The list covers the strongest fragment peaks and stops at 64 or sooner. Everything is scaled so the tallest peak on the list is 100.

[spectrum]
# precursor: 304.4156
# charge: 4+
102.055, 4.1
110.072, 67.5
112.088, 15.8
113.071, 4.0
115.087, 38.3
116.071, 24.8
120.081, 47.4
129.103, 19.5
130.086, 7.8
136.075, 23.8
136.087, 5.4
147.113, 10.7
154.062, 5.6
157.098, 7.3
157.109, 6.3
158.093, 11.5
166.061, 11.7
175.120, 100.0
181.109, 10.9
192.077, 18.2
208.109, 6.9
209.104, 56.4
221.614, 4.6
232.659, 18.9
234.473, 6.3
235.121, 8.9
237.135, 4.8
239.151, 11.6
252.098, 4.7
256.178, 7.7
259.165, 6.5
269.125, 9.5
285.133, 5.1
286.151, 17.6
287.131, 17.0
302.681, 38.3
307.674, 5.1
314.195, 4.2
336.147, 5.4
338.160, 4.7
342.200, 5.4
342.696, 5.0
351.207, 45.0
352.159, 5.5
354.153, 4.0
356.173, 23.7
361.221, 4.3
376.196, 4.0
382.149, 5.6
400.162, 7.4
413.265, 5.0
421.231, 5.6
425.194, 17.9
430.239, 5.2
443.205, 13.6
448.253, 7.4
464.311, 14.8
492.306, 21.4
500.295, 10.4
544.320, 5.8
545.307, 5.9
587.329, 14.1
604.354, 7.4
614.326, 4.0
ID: AHFSAPSSVRR
ID confidence: 99%
PTMs: none
Chemical formula: C52H83N19O15
Calculated mass: 1213.6316 Da
Precursor mass error: +1.4 ppm
Protein: Ribosomal protein L26 (NCU03565, Q1K4V7)
What each peak is: 175.120 [y1], 259.165 [y4++], 604.354 [y5], 302.681 [y5++], 351.207 [y6++], 234.473 [y6+++], 430.239 [y8++], 209.104 [b2], 356.173 [b3], 443.205 [b4], 157.109 [y1-H2O], 158.093 [y1-NH3], 314.195 [y2-NH3], 413.265 [y3-NH3], 500.295 [y4-NH3], 587.329 [y5-NH3], 342.200 [y6-H2O++], 342.696 [y6-NH3++], 338.160 [b3-H2O], 425.194 [b4-H2O], 181.109 [a2], 256.178 [VR internal], 285.133 [HF internal], 110.072 [imm H], 112.088 [imm R-NH3], 120.081 [imm F]

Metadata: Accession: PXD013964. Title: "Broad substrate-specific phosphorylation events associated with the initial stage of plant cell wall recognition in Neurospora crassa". The sample material stems from Neurospora crassa. Experimental condition: strain: FGSC 2489; genotype: wild type; medium: Vogel's salts, pre-grown on 2% sucrose; treatment: D-xylose; dose: 2 mM; time: 2 minute. The sample was digested using trypsin. Mass spectrometer used: Q Exactive.